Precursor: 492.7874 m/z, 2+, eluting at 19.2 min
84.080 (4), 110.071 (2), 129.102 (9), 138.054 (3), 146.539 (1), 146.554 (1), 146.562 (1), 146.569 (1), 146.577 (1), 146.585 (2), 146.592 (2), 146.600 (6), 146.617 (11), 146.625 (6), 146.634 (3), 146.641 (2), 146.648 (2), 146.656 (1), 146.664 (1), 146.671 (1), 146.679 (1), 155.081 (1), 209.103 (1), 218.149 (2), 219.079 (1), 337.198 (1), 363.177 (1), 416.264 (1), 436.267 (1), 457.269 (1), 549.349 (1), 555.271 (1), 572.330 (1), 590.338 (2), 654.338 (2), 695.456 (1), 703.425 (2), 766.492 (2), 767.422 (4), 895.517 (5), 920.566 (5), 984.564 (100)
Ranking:
1) AM[+15.9949]AHKVIKA	90%
Mods: oxidation on M2; Formula: C43H77N13O11S; Calculated monoisotopic mass: 983.5586 Da; Species: Homo sapiens; Neutral mass: 983.560 Da; Order not fixed by the main ion series: H4-K5
Annotated peaks:
84.080 4 immonium K-NH3
110.071 2 immonium H
129.102 9 ?
138.054 3 ?
146.539 1 ?
146.554 1 ?
146.562 1 ?
146.569 1 ?
146.577 1 ?
146.585 2 ?
146.592 2 ?
146.600 6 ?
146.617 11 ?
146.625 6 ?
146.634 3 ?
146.641 2 ?
146.648 2 ?
146.656 1 ?
146.664 1 ?
146.671 1 ?
146.679 1 ?
155.081 1 b2-CH4SO
209.103 1 ?
218.149 2 y2
219.079 1 b2
337.198 1 ?
363.177 1 b4-CH4SO
416.264 1 ?
436.267 1 ?
457.269 1 y8(2+)
549.349 1 ?
555.271 1 b5
572.330 1 ?
590.338 2 b6-CH4SO
654.338 2 b6
695.456 1 y6
703.425 2 b7-CH4SO
766.492 2 y7
767.422 4 b7
895.517 5 b8
920.566 5 ?
984.564 100 precursor

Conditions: Origin (species): Homo sapiens. The sample: run type: fraction series; strain: SK-N-MC expressing HLA-A*02:01; material: cells; health: Ewing sarcoma; treatment: untreated; extract: HLA class I peptides (bb7.2 immunoprecipitation); fraction: 10. Digestion enzyme: none used. Run on Orbitrap Fusion.